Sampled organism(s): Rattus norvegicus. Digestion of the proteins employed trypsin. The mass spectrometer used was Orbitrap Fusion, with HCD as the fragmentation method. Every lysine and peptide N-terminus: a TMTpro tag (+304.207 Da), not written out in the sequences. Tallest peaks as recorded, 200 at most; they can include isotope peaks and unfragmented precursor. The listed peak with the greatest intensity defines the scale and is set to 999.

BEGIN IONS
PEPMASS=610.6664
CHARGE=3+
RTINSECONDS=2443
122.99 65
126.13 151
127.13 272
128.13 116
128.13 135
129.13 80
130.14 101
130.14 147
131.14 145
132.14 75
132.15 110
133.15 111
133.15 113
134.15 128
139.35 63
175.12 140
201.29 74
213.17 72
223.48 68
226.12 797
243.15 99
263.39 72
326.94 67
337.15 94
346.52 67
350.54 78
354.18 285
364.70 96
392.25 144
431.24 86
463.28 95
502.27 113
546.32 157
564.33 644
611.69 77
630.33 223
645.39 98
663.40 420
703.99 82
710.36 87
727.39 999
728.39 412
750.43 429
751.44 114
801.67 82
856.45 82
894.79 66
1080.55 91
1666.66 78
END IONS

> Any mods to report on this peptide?
Negative.

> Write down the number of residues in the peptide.
The peptide is 14 residues long.

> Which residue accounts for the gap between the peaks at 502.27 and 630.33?
Gap: 128.06 | Match: glutamine (Q) | Residue mass: 128.06

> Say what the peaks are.
  175.12 y1
  431.24 y3
  502.27 y4
  630.33 y5
  727.39 y6
  1080.55 y9
  392.25 b1
  463.28 b2
  564.33 b3
  663.40 b4
  750.43 b5
  710.36 y6-NH3
  546.32 b3-H2O
  645.39 b4-H2O
  226.12 int(PQ)
  354.18 int(PQQ)
  126.13 tag reporter
  127.13 tag reporter
  128.13 tag reporter
  128.13 tag reporter
  129.13 tag reporter
  130.14 tag reporter
  130.14 tag reporter
  131.14 tag reporter
  132.14 tag reporter
  132.15 tag reporter
  133.15 tag reporter
  133.15 tag reporter
  134.15 tag reporter
  728.39 y6+i
  751.44 b5+i

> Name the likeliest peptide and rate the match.
SATVSPQQPQAQQR
Match confidence: secure

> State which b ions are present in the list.
b1, b2, b3, b4 and b5.

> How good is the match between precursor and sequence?
m/z (calc) = 610.6645; error = +3.1 ppm.